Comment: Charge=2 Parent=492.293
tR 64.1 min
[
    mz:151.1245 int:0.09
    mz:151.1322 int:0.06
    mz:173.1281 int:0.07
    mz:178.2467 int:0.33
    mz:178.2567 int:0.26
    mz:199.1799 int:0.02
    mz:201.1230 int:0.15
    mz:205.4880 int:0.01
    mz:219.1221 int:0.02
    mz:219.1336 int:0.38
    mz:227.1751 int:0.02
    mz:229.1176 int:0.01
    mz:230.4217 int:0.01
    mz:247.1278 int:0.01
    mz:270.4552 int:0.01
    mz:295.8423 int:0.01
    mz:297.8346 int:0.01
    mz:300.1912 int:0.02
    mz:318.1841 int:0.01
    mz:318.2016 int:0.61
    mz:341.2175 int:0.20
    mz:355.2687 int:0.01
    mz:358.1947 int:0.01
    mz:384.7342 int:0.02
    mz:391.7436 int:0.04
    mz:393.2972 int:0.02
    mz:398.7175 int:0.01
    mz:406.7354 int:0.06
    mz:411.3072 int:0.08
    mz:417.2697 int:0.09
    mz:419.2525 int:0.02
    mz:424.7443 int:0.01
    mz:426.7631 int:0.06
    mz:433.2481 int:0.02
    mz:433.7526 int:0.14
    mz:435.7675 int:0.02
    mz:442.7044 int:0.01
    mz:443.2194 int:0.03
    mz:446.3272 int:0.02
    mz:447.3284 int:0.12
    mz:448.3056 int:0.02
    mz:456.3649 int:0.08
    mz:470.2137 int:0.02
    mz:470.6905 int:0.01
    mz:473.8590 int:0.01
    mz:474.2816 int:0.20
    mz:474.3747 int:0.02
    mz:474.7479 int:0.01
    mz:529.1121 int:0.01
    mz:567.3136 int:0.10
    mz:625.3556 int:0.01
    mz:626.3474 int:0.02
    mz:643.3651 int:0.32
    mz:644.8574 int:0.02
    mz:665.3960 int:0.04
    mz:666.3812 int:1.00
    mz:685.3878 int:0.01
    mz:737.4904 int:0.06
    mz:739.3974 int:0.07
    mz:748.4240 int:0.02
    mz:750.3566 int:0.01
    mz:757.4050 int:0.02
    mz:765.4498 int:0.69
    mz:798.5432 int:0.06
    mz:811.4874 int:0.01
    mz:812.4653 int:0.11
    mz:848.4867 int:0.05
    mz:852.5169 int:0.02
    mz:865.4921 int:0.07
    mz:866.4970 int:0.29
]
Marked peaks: 219.13 y2+ +TV | 318.20 y3+ +V | 417.27 y4+ +V | 643.37 y6+ +PE | 757.41 y7+ +N | 227.18 b2+ +IL | 341.22 b3+ +N | 567.31 b5+ +PE | 666.38 b6+ +V | 765.45 b7+ +V | 866.50 b8+ +T | 201.12 y2-H2O+ | 300.19 y3-H2O+ | 625.36 y6-H2O+ | 739.40 y7-H2O+ | 748.42 b7-NH3+ | 848.49 b8-H2O+ | 199.18 a2+ | 229.12 int. EV
Sequence: ILNPEVVTV
Assignment confidence: 99%
PTMs: none
Elemental formula: C45H78N10O14
Share of listed intensity explained: 63%
Bond coverage: 6 of 8
Precursor neutral mass: 982.571 Da
Order not fixed by the main ion series: P4-E5

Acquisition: The sample under study is from Homo sapiens. Sample conditions: strain: JY cell line. Note that the peptides were measured with no protease digestion. The method of fragmentation was CID.